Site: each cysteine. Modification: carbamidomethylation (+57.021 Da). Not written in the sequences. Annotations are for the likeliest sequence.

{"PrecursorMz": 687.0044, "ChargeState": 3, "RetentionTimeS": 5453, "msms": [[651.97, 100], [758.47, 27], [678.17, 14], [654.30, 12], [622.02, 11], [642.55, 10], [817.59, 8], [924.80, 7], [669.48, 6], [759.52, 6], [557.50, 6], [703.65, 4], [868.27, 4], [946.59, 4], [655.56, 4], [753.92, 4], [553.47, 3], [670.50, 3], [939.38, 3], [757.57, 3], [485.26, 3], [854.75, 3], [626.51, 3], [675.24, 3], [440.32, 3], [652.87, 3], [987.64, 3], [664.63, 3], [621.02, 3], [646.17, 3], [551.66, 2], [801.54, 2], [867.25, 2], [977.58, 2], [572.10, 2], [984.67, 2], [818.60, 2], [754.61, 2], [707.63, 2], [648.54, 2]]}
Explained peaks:
m/z 440.32: y(4)
m/z 553.47: y(5) +I
m/z 654.30: y(6) +T
m/z 817.59: y(7) +Y
m/z 946.59: y(8) +E
m/z 758.47: b(6)
m/z 984.67: b(8) +PE
m/z 557.50: b(9)^2 +E
m/z 622.02: b(10)^2 +E
m/z 753.92: b(12)^2 +YT
m/z 642.55: y(11)-H2O^2
m/z 759.52: b(6) M+1
m/z 818.60: y(7) M+1
Assignment: SFR[Label:13C(6)15N(4)]EEVPEEEYTIDIGK[Label:13C(6)15N(2)]
P(correct): 99%
Next best: none found
Modified residues: a heavy SILAC label on R3 and a heavy SILAC label on K17; Matched intensity: 34%; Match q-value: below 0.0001; Measured neutral mass: 2057.991 Da

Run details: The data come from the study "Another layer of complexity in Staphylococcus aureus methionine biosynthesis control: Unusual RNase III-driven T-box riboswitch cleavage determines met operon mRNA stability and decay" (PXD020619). The sample under study is from Staphylococcus aureus subsp. aureus str. Newman. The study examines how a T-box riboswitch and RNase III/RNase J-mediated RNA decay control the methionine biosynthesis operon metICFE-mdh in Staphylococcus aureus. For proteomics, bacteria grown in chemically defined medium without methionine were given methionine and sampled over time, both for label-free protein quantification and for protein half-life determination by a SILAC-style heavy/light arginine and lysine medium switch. Peptides were generated by digestion with trypsin. These are CID spectra. Fragment masses are of low resolution, good to about 0.5 m/z.